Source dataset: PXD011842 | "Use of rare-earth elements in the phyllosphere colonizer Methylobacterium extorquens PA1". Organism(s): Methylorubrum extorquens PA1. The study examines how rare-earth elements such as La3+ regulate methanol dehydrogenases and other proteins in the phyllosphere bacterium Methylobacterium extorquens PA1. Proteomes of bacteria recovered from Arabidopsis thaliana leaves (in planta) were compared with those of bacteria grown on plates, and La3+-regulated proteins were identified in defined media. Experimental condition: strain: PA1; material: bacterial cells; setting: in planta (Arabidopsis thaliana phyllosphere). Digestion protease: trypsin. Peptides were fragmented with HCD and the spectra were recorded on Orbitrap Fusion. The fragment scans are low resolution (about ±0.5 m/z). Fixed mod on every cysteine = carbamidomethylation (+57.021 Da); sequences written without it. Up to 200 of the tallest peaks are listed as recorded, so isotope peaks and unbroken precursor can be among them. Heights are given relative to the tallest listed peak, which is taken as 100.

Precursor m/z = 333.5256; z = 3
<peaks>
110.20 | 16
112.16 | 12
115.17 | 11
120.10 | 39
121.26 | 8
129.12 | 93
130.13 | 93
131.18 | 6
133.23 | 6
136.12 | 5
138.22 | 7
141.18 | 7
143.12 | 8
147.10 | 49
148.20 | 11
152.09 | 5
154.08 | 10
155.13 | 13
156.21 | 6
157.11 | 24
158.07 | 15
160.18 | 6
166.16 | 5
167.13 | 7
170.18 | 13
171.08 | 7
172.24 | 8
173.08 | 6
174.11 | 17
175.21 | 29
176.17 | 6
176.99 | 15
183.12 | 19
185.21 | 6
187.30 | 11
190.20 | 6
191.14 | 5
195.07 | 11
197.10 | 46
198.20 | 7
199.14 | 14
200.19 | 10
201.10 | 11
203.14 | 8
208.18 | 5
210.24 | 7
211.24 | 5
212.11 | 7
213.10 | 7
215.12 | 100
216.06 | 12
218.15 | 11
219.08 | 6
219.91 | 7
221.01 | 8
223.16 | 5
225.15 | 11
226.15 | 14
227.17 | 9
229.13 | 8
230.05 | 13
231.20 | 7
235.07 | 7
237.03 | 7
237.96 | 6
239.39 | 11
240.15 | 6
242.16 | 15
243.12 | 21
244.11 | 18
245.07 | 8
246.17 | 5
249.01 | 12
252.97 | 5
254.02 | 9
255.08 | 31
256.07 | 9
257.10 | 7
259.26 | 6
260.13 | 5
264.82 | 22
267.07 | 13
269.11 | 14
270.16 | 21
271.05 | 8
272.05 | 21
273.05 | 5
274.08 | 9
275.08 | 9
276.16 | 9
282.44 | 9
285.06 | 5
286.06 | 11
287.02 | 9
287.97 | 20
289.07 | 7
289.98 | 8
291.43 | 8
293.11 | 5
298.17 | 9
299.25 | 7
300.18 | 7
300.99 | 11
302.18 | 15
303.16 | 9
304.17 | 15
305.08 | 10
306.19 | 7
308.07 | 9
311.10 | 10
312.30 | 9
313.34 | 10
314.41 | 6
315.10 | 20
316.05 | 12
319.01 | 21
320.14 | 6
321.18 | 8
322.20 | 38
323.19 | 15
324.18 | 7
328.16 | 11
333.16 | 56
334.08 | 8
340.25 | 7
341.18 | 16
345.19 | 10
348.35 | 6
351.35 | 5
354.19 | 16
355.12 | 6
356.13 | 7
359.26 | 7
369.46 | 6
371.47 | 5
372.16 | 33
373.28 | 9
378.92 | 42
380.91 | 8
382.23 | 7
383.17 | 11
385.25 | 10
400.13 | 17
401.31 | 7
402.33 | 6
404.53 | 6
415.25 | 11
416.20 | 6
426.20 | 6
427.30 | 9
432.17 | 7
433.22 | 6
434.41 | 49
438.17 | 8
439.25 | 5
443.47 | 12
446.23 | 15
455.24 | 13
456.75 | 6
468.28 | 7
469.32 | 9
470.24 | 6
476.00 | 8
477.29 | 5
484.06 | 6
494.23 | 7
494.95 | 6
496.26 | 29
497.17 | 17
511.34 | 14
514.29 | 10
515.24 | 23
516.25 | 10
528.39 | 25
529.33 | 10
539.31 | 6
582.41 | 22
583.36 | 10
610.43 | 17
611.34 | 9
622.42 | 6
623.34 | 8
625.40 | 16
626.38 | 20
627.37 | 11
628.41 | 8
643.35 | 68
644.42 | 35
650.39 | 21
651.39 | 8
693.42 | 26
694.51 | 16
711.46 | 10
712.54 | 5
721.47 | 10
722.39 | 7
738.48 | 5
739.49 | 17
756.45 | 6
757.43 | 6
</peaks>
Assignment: IEIDRPGAK, probability 0.99
Modified residues: none
Theoretical neutral mass: 997.5556 Da
Share of listed intensity explained: 22%
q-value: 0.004
Neutral mass: 997.555 Da
Residues whose order the peaks leave open: P6-G7
Annotated peaks:
215.12	a2+
129.12	y1-H2O+
643.35	y6+
147.10	y1+
378.92	y7++
322.20	y6++
644.42	y6+ iso1
372.16	y4+
528.39	y5+
264.82	y5++
243.12	b2+
443.47	y8++
218.15	y2+
529.33	y5+ iso1
373.28	y4+ iso1
356.13	b3+
756.45	y7+